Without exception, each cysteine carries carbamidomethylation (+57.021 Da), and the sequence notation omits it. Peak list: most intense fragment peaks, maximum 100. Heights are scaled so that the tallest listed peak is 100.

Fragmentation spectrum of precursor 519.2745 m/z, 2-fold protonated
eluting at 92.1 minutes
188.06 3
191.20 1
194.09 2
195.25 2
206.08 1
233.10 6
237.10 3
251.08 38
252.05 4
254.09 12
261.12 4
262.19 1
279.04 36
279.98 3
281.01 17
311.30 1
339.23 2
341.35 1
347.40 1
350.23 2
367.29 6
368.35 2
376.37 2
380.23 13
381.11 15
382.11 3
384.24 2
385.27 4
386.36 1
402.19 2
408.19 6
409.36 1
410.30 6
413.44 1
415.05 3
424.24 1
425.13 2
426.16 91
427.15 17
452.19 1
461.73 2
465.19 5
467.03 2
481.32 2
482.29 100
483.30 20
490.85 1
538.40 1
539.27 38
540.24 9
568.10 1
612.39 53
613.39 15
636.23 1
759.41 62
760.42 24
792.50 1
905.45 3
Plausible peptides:
1) DYFLPRLN, probability 99%
Mods: none | Elemental formula: C49H72N12O13 | Calculated mass: 1036.5342 Da | Error: +0.3 ppm | Bond coverage: 4 of 7 | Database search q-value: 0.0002 | Protein's organism: Schizosaccharomyces pombe | Residues whose order the peaks leave open: D1-Y2, R6-N8
What each peak is: a2 251.08 | b2-H2O 261.12 | b2 279.04 | y6²⁺ 380.23 | y3-H2O 384.24 | y3-NH3 385.27 | y3-NH3 M+1 386.36 | y3 402.19 | b3-H2O 408.19 | b3-H2O M+1 409.36 | b3 426.16 | b3 M+1 427.15 | y4-NH3 482.29 | y4-NH3 M+1 483.30 | b4 539.27 | b4 M+1 540.24 | y5 612.39 | y5 M+1 613.39 | y6 759.41 | y6 M+1 760.42

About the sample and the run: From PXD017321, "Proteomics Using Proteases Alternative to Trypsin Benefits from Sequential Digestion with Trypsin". Organism: Schizosaccharomyces pombe OY26. Recorded with CID fragmentation (instrument: LTQ Orbitrap Elite). The fragment scans are low resolution (about ±0.5 m/z).